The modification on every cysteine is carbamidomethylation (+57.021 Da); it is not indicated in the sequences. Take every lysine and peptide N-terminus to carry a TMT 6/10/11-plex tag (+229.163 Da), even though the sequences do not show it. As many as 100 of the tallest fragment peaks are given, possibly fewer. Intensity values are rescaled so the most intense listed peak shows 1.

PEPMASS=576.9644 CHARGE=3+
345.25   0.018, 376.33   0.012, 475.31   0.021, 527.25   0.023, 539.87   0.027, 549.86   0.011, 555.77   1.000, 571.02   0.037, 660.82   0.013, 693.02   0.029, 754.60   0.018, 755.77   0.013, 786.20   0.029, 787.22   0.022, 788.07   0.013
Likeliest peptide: DWFRDEM(ox)QK, 90%
Elemental formula: C71[13C]8H119N17[15N]2O22S | Monoisotopic mass: 1727.8707 Da | Cleavages seen: 3 of 8 | Residues the ladder does not order: W2-D5, M7-K9
Matched peaks:
- 693.02: y8++
- 475.31: b5++
- 539.87: b6++ +E
- 571.02: prec-H2O+++

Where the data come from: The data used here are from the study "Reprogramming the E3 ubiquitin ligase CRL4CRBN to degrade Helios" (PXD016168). Species sampled: Homo sapiens. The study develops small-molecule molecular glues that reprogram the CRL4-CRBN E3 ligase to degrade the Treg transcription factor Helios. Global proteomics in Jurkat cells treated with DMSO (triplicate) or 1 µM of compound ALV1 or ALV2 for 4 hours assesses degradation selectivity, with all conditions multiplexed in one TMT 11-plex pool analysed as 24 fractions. Sample details: run type: fraction series; strain: Jurkat; material: cells; health: T-cell acute lymphoblastic leukemia cell line; time: 4 hours; tmt channels: vehicle (DMSO) x3, ALV1 1 µM, ALV2 1 µM; fraction: 22. Cleaved with trypsin. Measured on Orbitrap Fusion Lumos (CID). Fragments were measured at unit resolution, so match them within 0.5 m/z.